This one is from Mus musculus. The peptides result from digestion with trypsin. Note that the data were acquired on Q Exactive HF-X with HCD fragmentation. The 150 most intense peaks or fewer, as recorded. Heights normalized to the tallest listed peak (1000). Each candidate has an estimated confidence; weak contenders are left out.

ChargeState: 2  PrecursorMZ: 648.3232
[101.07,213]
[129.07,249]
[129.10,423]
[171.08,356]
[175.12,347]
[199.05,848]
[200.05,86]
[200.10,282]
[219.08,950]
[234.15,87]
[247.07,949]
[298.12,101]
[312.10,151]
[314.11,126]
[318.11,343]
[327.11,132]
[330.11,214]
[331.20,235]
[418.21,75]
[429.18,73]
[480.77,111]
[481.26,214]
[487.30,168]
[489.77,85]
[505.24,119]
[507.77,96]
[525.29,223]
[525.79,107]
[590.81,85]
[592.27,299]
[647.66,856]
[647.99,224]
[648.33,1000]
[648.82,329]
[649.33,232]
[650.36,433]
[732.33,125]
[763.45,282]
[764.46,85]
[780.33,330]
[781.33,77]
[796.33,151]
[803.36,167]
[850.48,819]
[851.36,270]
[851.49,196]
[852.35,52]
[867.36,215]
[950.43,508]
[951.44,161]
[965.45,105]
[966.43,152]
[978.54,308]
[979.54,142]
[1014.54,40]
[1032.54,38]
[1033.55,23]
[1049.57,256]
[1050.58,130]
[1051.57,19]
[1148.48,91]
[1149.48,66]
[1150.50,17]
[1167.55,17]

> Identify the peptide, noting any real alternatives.
DMAQSIYRPSK [0.99]

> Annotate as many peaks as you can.
imm Q (101.07) | y(1)-H2O (129.10) | AQ internal (200.10) | a(2) (219.08) | y(2) (234.15) | b(2) (247.07) | b(3) (318.11) | y(3) (331.20) | y(8)-H2O^2 (480.77) | y(8)-NH3^2 (481.26) | y(4) (487.30) | y(8)^2 (489.77) | y(9)^2 (525.29) | y(9)^2 M+1 (525.79) | y(10)^2 (590.81) | y(5) (650.36) | y(6) (763.45) | y(7) (850.48) | b(8) (965.45) | y(8) (978.54) | y(8) M+1 (979.54) | y(9)-NH3 (1032.54) | y(9)-NH3 M+1 (1033.55) | y(9) (1049.57) | y(9) M+1 (1050.58) | y(9) M+2 (1051.57)

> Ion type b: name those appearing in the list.
b2, b3 and b8.

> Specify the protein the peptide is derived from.
SNW domain-containing protein 1 (Snw1, Q9CSN1), residues 442 to 452.